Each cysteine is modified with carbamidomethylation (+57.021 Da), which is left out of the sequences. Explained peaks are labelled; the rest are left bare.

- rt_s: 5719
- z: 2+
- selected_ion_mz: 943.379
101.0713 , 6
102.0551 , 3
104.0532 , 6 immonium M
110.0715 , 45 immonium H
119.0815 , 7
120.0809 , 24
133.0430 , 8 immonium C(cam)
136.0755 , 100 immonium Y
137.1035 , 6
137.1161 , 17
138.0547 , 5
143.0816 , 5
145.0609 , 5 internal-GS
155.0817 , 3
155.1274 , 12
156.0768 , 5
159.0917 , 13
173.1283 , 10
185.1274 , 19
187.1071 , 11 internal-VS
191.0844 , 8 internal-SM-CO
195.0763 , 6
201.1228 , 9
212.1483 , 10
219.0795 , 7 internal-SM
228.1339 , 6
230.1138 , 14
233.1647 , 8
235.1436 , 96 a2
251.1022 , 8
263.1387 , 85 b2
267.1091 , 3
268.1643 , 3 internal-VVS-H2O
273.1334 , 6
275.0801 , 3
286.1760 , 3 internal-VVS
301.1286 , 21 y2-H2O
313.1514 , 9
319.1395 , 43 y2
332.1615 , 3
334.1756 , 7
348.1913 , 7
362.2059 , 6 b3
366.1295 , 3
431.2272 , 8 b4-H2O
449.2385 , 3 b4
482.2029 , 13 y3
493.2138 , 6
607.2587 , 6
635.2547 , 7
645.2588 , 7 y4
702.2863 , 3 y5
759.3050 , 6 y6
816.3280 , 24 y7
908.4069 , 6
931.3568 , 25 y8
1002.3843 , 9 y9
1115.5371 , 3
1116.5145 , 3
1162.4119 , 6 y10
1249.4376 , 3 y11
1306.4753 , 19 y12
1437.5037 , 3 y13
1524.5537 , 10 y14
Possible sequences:
1. YVVSMGSCAN[Deamidated]GGGYYHY: confident, 99%
Calculated monoisotopic mass: 1884.7447 Da | Bond coverage: 14 of 16 | Order not fixed by the main ion series: Y1-V2, H16-Y17

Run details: The specimen is from Homo sapiens. Method used for fragmentation: HCD.